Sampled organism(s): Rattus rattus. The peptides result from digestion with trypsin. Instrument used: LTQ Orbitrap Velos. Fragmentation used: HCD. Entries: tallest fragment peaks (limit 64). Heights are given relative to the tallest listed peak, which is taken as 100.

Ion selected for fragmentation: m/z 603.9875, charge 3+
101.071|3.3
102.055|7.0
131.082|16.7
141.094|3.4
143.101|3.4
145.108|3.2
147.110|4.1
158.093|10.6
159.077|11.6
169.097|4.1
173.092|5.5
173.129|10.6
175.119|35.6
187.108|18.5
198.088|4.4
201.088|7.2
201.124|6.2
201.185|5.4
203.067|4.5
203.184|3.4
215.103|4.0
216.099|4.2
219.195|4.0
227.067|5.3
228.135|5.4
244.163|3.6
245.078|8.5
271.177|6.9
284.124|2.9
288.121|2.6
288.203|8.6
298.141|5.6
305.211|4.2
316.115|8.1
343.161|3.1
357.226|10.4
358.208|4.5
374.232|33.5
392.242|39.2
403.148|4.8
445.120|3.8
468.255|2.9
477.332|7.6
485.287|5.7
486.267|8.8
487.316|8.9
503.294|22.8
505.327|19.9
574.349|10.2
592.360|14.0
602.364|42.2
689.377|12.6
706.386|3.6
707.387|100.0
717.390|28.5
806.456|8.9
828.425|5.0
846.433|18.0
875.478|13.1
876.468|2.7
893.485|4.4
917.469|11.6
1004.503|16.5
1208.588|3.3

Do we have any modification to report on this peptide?
Yes, the peptide has an iTRAQ 8-plex tag on the N-terminus.

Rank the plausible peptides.
[iTRAQ8plex]-SLSDVSAEDVQSLR
Reliability: very high, 99%
Alternative assignments: none

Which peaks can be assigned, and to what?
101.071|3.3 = immonium Q
102.055|7.0 = immonium E
131.082|16.7 = int SA-CO
141.094|3.4 = ?
143.101|3.4 = ?
145.108|3.2 = ?
147.110|4.1 = ?
158.093|10.6 = y1-NH3+
159.077|11.6 = int SA
169.097|4.1 = int VS-H2O
173.092|5.5 = int AE-CO
173.129|10.6 = int LS-CO
175.119|35.6 = y1+
187.108|18.5 = int VS
198.088|4.4 = int QS-H2O
201.088|7.2 = int AE
201.124|6.2 = int LS
201.185|5.4 = ?
203.067|4.5 = int SD
203.184|3.4 = ?
215.103|4.0 = int DV
216.099|4.2 = int QS
219.195|4.0 = ?
227.067|5.3 = int ED-H2O
228.135|5.4 = int VQ
244.163|3.6 = ?
245.078|8.5 = int ED
271.177|6.9 = y2-NH3+
284.124|2.9 = ?
288.121|2.6 = int SAE
288.203|8.6 = y2+
298.141|5.6 = ?
305.211|4.2 = intact tag
316.115|8.1 = int AED
343.161|3.1 = int DVQ
357.226|10.4 = y3-H2O+
358.208|4.5 = y3-NH3+
374.232|33.5 = ?
392.242|39.2 = b1+
403.148|4.8 = int SAED
445.120|3.8 = ?
468.255|2.9 = ?
477.332|7.6 = a2+
485.287|5.7 = y4-H2O+
486.267|8.8 = y4-NH3+
487.316|8.9 = b2-H2O+
503.294|22.8 = y4+
505.327|19.9 = b2+
574.349|10.2 = b3-H2O+
592.360|14.0 = b3+
602.364|42.2 = y5+
689.377|12.6 = b4-H2O+
706.386|3.6 = ?
707.387|100.0 = b4+
717.390|28.5 = y6+
806.456|8.9 = b5+
828.425|5.0 = y7-H2O+
846.433|18.0 = y7+
875.478|13.1 = b6-H2O+
876.468|2.7 = b6-H2O+ isotope
893.485|4.4 = b6+
917.469|11.6 = y8+
1004.503|16.5 = y9+
1208.588|3.3 = b9+